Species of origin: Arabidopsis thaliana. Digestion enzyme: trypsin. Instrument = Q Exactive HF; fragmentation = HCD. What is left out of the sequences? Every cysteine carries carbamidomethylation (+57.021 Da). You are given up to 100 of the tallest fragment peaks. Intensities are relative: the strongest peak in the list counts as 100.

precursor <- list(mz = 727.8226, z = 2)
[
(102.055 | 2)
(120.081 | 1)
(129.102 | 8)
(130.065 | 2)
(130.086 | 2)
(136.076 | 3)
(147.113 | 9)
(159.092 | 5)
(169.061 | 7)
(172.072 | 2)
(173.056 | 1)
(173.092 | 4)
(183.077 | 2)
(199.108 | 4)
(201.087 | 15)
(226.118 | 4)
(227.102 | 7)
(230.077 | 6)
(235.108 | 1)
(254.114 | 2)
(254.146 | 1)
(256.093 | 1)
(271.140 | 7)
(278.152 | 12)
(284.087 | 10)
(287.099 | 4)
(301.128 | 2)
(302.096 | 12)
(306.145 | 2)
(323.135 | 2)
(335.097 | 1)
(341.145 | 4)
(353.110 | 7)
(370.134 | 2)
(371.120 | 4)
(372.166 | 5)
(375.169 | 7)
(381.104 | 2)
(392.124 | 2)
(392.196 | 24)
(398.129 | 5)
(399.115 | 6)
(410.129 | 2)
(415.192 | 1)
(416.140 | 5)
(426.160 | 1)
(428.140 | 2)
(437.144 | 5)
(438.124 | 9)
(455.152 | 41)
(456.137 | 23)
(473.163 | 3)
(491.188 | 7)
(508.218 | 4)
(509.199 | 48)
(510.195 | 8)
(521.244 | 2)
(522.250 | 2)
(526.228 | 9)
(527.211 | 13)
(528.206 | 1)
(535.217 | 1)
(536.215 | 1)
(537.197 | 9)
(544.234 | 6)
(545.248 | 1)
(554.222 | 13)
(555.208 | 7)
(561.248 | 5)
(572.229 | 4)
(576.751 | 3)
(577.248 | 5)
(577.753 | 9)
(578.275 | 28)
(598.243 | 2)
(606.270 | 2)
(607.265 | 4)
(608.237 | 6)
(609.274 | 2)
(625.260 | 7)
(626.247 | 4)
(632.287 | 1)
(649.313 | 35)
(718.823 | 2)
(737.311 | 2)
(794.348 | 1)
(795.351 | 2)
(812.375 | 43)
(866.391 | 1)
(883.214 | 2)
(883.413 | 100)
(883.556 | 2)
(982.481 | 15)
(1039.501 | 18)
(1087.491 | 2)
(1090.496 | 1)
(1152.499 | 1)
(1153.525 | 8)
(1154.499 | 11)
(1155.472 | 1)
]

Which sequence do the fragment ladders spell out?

Precursor: m/z 727.8226; charge: 2+; neutral mass: 1453.631 Da.

From a start of water plus a proton (19.018), the y ions read from the C-terminal end:
y1 147.113: +128.095 = K
y2 278.152: +131.039 = M
y3 392.196: +114.044 = N
y4 578.275: +186.079 = W
y5 649.313: +71.038 = A
y6 812.375: +163.062 = Y
y7 883.413: +71.038 = A
y8 982.481: +99.068 = V
y9 1039.501: +57.020 = G
End of the y ladder to MH+: 415.14 = a stretch that the mass alone does not identify

Series: b; read from: N-terminus; start: a proton (1.007):
b? 302.096: +301.089 = perhaps D + W (order unknown)
b? 416.140: +114.044 = N
b? 473.163: +57.023 = G
b? 572.229: +99.066 = V

These singly charged ions give only part of the sequence: <gap 301.089>NGVAYAWNMK.

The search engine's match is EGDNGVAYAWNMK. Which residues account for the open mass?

301.089 = EGD (calculated 301.091)
Total: 1453.630 Da calculated, 1453.631 Da from the precursor.

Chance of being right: 99%
Explained peaks: 147.113 [y1] | 278.152 [y2] | 392.196 [y3] | 578.275 [y4] | 649.313 [y5] | 812.375 [y6] | 883.413 [y7] | 982.481 [y8] | 1039.501 [y9] | 302.096 [b3] | 416.140 [b4] | 473.163 [b5] | 572.229 [b6] | 129.102 [y1-H2O] | 130.086 [y1-NH3] | 375.169 [y3-NH3] | 561.248 [y4-NH3] | 632.287 [y5-NH3] | 795.351 [y6-NH3] | 866.391 [y7-NH3] | 169.061 [b2-H2O] | 284.087 [b3-H2O] | 398.129 [b4-H2O] | 399.115 [b4-NH3] | 455.152 [b5-H2O] | 456.137 [b5-NH3] | 554.222 [b6-H2O] | 555.208 [b6-NH3] | 625.260 [b7-H2O] | 626.247 [b7-NH3] | 102.055 [a1] | 544.234 [a6] | 718.823 [precursor-H2O^2] | 172.072 [internal NG] | 173.056 [internal GD] | 230.077 [internal DN] | 235.108 [internal AY] | 271.140 [internal NGV] | 287.099 [internal GDN] | 301.128 [internal WN] | 306.145 [internal AYA] | 372.166 [internal AWN] | 136.076 [imm Y] | 159.092 [imm W]